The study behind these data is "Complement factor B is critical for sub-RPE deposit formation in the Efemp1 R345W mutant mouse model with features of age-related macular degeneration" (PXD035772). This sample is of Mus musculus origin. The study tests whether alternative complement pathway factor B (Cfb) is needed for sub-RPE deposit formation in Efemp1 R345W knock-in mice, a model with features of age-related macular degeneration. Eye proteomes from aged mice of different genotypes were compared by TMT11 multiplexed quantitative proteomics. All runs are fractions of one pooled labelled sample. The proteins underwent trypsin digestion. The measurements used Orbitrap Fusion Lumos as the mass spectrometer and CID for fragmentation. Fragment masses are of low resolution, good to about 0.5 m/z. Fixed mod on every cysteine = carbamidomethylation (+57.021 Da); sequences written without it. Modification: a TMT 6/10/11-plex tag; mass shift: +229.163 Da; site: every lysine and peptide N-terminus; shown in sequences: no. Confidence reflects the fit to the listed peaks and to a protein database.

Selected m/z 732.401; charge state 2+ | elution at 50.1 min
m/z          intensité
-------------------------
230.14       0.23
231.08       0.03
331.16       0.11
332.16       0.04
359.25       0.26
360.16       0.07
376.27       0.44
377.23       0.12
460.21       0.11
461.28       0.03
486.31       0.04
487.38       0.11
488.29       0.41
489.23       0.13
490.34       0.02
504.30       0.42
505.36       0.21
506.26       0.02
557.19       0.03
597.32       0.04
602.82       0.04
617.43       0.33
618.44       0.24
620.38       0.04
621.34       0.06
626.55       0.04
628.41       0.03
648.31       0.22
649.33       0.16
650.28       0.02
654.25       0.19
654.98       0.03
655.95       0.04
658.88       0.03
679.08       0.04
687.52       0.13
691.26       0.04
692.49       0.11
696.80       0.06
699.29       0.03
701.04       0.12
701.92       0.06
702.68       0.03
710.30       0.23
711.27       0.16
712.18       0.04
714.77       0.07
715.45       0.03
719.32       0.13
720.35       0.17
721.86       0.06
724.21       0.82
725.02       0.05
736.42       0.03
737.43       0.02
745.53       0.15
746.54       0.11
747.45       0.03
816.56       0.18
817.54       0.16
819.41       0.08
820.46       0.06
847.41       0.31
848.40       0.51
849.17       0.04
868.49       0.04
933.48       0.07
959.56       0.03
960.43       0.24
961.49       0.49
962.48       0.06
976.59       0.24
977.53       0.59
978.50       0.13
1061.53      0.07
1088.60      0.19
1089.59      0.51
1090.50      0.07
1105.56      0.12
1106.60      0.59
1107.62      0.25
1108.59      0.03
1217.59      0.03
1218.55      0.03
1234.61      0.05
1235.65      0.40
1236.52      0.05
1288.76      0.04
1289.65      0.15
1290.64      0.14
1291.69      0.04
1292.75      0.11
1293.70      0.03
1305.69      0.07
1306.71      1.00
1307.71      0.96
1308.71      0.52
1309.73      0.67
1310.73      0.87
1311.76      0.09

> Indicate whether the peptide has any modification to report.
No modifications to list.

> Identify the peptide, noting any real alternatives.
EECAQLQK
Probability correct: 0.99

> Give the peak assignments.
a1	331.16
b1	359.25
b1 M+1	360.16
y1	376.27
y1 M+1	377.23
a2	460.21
y2-H2O	486.31
y2-NH3	487.38
b2	488.29
b2 M+1	489.23
y2	504.30
y3	617.43
a3	620.38
b3	648.31
b4	719.32
p-NH3++	724.21
y4	745.53
y5	816.56
a5	819.41
b5	847.41
y6-NH3	959.56
b6	960.43
y6	976.59
b7 or y7-NH3	1088.60
y7	1105.56

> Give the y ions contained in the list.
y1, y2, y3, y4, y5, y6 and y7.

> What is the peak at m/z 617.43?
The ion at m/z 617.43 is y3, corresponding to the last 3 residues (LQK), charge 1+.

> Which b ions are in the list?
b1, b2, b3, b4, b5 and b6.